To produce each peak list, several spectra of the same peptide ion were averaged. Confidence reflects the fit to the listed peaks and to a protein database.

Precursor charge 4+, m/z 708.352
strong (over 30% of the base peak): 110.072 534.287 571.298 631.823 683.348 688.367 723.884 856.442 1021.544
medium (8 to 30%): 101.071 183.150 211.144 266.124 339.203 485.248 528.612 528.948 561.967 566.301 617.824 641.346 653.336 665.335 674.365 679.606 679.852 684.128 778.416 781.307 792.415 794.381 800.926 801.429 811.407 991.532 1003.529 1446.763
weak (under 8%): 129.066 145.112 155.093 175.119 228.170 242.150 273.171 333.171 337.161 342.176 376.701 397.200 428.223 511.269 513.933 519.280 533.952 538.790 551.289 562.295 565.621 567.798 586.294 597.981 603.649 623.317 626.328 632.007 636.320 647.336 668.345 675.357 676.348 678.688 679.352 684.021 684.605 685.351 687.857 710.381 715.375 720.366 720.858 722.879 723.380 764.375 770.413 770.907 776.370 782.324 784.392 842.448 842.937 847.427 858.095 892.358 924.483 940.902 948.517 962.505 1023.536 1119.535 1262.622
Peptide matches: {"[iTRAQ4plex]-QGHREPVQGEIAHQPLQPTGPSS[Phospho]R": 0.55, "[iTRAQ4plex]-QGHREPVQGEIAHQPLQPTGPS[Phospho]SR": 0.45}
Fragment ions for the leading candidate: immonium Q at 101.07, immonium H at 110.07, tag ion at 145.11, y(1) at 175.12, internal PL-CO at 183.15, internal PL at 211.14, internal LQ at 242.15, internal HQ at 266.12, b(1) at 273.17, internal AHQ at 337.16, internal QPL at 339.20, y(7)-H3PO4++ at 342.18, b(5)++ at 376.70, y(4)-H3PO4 at 428.22, y(5)-H3PO4 at 485.25, b(13)+++ at 528.61, b(13)+++ 13C at 528.95, b(8)++ at 538.79, b(14)+++ at 571.30, y(6)-H3PO4 at 586.29, b(15)+++ at 603.65, b(10)-NH3++ at 623.32, b(10)++ at 631.82, b(16)+++ at 641.35, b(11)-H2O++ at 679.35, b(11)-NH3++ at 679.85, y(7)-H3PO4 at 683.35, b(17)+++ at 684.02, b(11)++ at 688.37, b(12)-NH3++ at 715.38, b(12)++ at 723.88, y(14)-NH3++ at 776.37, b(13)++ at 792.42, b(21)+++ at 801.43, y(8)-H3PO4 at 811.41, b(14)++ at 856.44, y(8)-NH3 at 892.36, y(9)-H3PO4 at 924.48, b(7) at 948.52, y(10)-H3PO4 at 1021.54, y(10) at 1119.54, b(12) at 1446.76

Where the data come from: The sample was obtained from Mus musculus. For these spectra the fragmentation method was HCD.